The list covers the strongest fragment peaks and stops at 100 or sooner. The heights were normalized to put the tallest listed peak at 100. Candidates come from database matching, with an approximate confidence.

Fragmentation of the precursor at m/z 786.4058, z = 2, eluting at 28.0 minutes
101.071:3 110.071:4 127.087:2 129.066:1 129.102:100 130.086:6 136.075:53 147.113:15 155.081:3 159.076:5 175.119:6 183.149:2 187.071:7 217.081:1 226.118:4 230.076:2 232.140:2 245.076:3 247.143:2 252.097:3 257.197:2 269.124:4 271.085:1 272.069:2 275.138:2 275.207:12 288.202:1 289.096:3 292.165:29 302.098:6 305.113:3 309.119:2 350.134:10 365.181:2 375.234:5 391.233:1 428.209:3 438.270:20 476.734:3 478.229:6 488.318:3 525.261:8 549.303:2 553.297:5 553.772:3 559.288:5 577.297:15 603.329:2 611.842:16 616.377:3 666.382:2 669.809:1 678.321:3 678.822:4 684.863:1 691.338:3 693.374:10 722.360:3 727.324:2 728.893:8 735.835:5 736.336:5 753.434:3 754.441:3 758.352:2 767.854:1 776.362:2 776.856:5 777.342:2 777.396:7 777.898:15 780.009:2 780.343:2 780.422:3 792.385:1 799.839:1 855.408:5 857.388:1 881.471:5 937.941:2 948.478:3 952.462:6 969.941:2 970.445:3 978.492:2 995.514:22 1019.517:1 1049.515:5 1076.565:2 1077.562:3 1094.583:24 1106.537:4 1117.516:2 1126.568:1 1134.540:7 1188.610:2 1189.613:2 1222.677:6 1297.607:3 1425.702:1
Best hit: DAYKVNTNLDYKK
Estimated probability: 99%
Chemical formula: C70H110N18O23; Share of listed intensity explained: 72%; Source protein: Nebulin (NEB, P20929); Residues the ladder does not order: none
Fragment matches:
m/z 129.102: y(1)-H2O
m/z 130.086: y(1)-NH3
m/z 136.075: imm(Y)
m/z 147.113: y(1)
m/z 159.076: a(2)
m/z 187.071: b(2)
m/z 257.197: y(2)-H2O
m/z 275.207: y(2)
m/z 292.165: internal YK
m/z 350.134: b(3)
m/z 391.233: internal YKV
m/z 438.270: y(3)
m/z 478.229: b(4)
m/z 549.303: a(5)
m/z 553.297: y(4)
m/z 559.288: b(5)-H2O
m/z 577.297: b(5)
m/z 603.329: y(10)-NH3++
m/z 611.842: y(10)++
m/z 666.382: y(5)
m/z 684.863: y(11)-NH3++
m/z 691.338: b(6)
m/z 693.374: y(11)++
m/z 728.893: y(12)++
m/z 777.396: precursor-H2O++
m/z 777.898: precursor-NH3++
m/z 780.422: y(6)
m/z 792.385: b(7)
m/z 881.471: y(7)
m/z 978.492: y(8)-NH3
m/z 995.514: y(8)
m/z 1019.517: b(9)
m/z 1076.565: y(9)-H2O
m/z 1077.562: y(9)-NH3
m/z 1094.583: y(9)
m/z 1117.516: b(10)-NH3
m/z 1134.540: b(10)
m/z 1222.677: y(10)
m/z 1297.607: b(11)
m/z 1425.702: b(12)

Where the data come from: The sample was obtained from Homo sapiens. Proteolysis: trypsin. Fragmented by HCD.